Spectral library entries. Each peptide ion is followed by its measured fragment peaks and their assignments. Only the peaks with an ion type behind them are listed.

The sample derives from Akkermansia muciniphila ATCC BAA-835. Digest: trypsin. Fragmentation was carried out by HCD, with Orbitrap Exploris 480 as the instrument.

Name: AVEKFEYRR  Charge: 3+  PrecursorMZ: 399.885
- 102.055 [147] <imm(E)>
- 112.087 [350] <imm(R-NH3)>
- 120.081 [215] <imm(F)>
- 143.118 [3779] <a2>
- 158.092 [806] <y1-NH3>
- 171.112 [654] <b2>
- 175.119 [1536] <y1>
- 247.645 [1064] <y3²⁺>
- 376.206 [684] <y8³⁺>
- 385.701 [847] <y5²⁺>
- 405.215 [121] <internal-EKF>
- 441.235 [201] <y6-NH3²⁺>
- 449.748 [3000] <y6²⁺>
- 477.254 [119] <y3-NH3>
- 494.284 [260] <y3>
- 505.264 [1894] <y7-H2O²⁺>
- 514.269 [9999] <y7²⁺>
- 555.291 [156] <y8-NH3²⁺>
- 563.804 [1875] <y8²⁺>
- 606.300 [335] <y4-NH3>
- 623.329 [201] <y4>
- 753.373 [668] <y5-NH3>
- 770.396 [255] <y5>
ID confidence: 99%

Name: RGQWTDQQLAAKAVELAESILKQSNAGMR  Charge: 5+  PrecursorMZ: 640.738
- 101.071 [3821] <imm(Q)>
- 102.055 [4741] <imm(E)>
- 363.177 [2607] <y3>
- 446.225 [4439] <y8²⁺>
- 500.731 [4752] <b8²⁺>
- 502.769 [4349] <y9²⁺>
- 528.268 [7456] <b4>
- 559.310 [4238] <y10²⁺>
- 602.827 [9999] <y11²⁺>
- 629.318 [3947] <b5>
- 635.288 [4163] <y6>
- 667.351 [6637] <y12²⁺>
- 696.387 [4321] <y20³⁺>
- 702.866 [6713] <y13²⁺>
- 734.075 [6138] <y21³⁺>
- 744.344 [4385] <b6>
- 763.352 [6318] <y7>
- 777.428 [4547] <b14²⁺>
- 841.935 [2945] <b15²⁺>
- 842.441 [3678] <b15²⁺ 13C>
- 857.801 [4177] <y24³⁺>
- 891.450 [4920] <y8>
- 908.974 [2981] <y17²⁺>
- 1255.619 [3274] <b11>
ID confidence: 99%

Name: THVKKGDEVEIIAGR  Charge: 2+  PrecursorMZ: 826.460
- 175.118 [494] <y1>
- 209.140 [210] <internal-HV-CO>
- 211.119 [522] <a2>
- 221.103 [204] <b2-H2O>
- 228.170 [963] <internal-VK>
- 232.141 [318] <y2>
- 237.134 [420] <internal-HV>
- 239.114 [9999] <b2>
- 257.197 [1191] <internal-KK>
- 303.177 [836] <y3>
- 320.172 [476] <b3-H2O>
- 338.182 [9881] <b3>
- 356.266 [565] <internal-VKK>
- 416.261 [832] <y4>
- 466.277 [1926] <b4>
- 529.346 [979] <y5>
- 576.361 [241] <b5-H2O>
- 593.825 [942] <y11²⁺>
- 594.375 [1988] <b5>
- 618.834 [216] <b11²⁺>
- 651.393 [535] <b6>
- 657.872 [1601] <y12²⁺>
- 658.378 [2011] <y12²⁺ 13C>
- 707.405 [3146] <y13²⁺>
- 707.907 [3293] <y13²⁺ 13C>
- 757.456 [786] <y7>
- 766.428 [925] <b7>
- 775.937 [1345] <y14²⁺>
- 776.439 [1494] <y14²⁺ 13C>
- 817.453 [1348] <precursor-H2O²⁺>
- 817.951 [2129] <precursor-NH3²⁺>
- 886.499 [2014] <y8>
- 895.460 [330] <b8>
- 994.542 [253] <b9>
- 1001.522 [967] <y9>
- 1058.547 [9699] <y10>
- 1123.570 [425] <b10>
- 1186.642 [6950] <y11>
- 1236.649 [500] <b11>
- 1314.737 [5994] <y12>
- 1349.753 [309] <b12>
- 1413.809 [2501] <y13>
ID confidence: 99%

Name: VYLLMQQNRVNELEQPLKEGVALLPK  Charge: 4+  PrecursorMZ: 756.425
- 101.071 [706] <imm(Q)>
- 129.102 [2990] <y1-H2O>
- 136.076 [6880] <imm(Y)>
- 147.113 [1002] <y1>
- 199.180 [1252] <internal-LL-CO>
- 226.155 [1569] <y2-H2O>
- 227.176 [906] <internal-LL>
- 235.144 [9337] <a2>
- 244.165 [9999] <y2>
- 249.159 [785] <internal-YL-CO>
- 263.139 [8799] <b2>
- 277.154 [1021] <internal-YL>
- 325.151 [1196] <internal-VNE-H2O>
- 343.162 [726] <internal-VNE>
- 357.250 [869] <y3>
- 376.223 [3474] <b3>
- 582.872 [1935] <y11²⁺>
- 638.393 [1016] <y12-NH3²⁺>
- 759.093 [840] <y20³⁺>
- 801.782 [2619] <y21³⁺>
- 808.504 [1079] <y8-H2O>
- 826.509 [877] <y8>
- 845.469 [5866] <y22³⁺>
- 883.163 [5835] <y23³⁺>
- 889.493 [880] <y16²⁺>
- 920.856 [6713] <y24³⁺>
- 954.607 [917] <y9>
- 975.217 [1881] <y25³⁺>
- 1164.741 [1898] <y11>
- 1259.197 [906] <y22-NH3²⁺>
ID confidence: 99%